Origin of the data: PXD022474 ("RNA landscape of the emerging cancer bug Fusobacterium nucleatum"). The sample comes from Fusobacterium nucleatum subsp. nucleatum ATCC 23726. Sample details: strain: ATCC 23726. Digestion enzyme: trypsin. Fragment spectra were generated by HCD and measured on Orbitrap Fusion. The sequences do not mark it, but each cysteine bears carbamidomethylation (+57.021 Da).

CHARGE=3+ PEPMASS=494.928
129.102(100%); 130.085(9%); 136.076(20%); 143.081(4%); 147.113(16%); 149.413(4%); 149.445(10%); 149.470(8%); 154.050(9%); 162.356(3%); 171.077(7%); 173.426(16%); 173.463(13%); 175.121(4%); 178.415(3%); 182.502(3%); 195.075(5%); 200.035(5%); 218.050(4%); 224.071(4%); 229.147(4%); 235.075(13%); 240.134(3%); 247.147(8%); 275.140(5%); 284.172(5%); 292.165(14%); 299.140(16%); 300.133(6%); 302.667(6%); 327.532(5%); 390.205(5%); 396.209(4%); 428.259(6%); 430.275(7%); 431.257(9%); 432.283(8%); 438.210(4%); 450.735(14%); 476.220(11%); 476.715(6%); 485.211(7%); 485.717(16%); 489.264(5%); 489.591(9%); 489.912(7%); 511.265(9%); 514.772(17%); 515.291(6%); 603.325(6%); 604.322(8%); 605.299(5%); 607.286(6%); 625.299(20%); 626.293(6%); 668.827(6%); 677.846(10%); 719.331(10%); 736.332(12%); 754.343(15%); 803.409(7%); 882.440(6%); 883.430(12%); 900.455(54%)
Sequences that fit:
- KYYKPGNNKNEK | 99%
Molecular formula: C66H103N19O20
Matched intensity: 47%
Precursor neutral mass: 1481.762 Da
Residues whose order the peaks leave open: G6-K9
Labelled peaks: 129.102: y1-H2O+, 130.085: y1-NH3+, 136.076: imm(Y), 147.113: y1+, 275.140: b2-NH3+, 292.165: b2+, 390.205: y3+, 438.210: b3-NH3+, 450.735: y8++, 511.265: int. PGNNK, 514.772: y9++, 604.322: b10++, 668.827: b11++, 677.846: y11++, 803.409: y7+, 882.440: y8-H2O+, 883.430: y8-NH3+, 900.455: y8+